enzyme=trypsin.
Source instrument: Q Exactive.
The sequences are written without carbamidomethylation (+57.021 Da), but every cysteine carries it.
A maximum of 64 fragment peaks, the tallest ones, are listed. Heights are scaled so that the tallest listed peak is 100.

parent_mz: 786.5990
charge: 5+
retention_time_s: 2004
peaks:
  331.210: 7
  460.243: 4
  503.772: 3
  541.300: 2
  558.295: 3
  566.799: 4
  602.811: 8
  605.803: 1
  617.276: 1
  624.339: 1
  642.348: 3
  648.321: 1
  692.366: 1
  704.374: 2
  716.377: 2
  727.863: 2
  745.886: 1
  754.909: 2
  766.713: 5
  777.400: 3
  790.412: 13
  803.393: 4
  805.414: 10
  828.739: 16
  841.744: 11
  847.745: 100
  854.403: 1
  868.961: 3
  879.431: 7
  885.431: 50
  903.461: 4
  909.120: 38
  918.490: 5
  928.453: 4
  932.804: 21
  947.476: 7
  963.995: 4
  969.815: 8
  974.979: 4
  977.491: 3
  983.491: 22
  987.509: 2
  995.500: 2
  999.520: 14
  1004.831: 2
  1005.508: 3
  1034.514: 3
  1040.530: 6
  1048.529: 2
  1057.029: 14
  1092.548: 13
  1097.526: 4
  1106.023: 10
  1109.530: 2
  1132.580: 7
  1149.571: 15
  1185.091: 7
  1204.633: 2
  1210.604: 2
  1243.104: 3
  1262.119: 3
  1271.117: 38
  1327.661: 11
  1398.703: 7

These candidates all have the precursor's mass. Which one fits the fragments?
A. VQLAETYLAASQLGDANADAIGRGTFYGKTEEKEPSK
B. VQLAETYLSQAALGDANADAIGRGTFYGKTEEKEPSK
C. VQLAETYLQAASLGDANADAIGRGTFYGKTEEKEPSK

Answer: B
b and y ions that find a matching peak: 21 for A, 26 for B and 21 for C.

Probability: 0.99
Fragment annotation: 460.243 -> y4 | 947.476 -> y8 | 1132.580 -> y10 | 566.799 -> y10^2+ | 648.321 -> y11^2+ | 963.995 -> y17^2+ | 999.520 -> y18^2+ | 1057.029 -> y19^2+ | 1092.548 -> y20^2+ | 1149.571 -> y21^2+ | 766.713 -> y21^3+ | 1185.091 -> y22^2+ | 828.739 -> y23^3+ | 1271.117 -> y24^2+ | 847.745 -> y24^3+ | 1327.661 -> y25^2+ | 885.431 -> y25^3+ | 909.120 -> y26^3+ | 1398.703 -> y27^2+ | 932.804 -> y27^3+ | 541.300 -> b5 | 642.348 -> b6 | 805.414 -> b7 | 918.490 -> b8 | 1005.508 -> b9 | 1204.633 -> b11 | 1048.529 -> y19-NH3^2+ | 1262.119 -> y24-H2O^2+ | 624.339 -> b6-H2O | 987.509 -> b9-H2O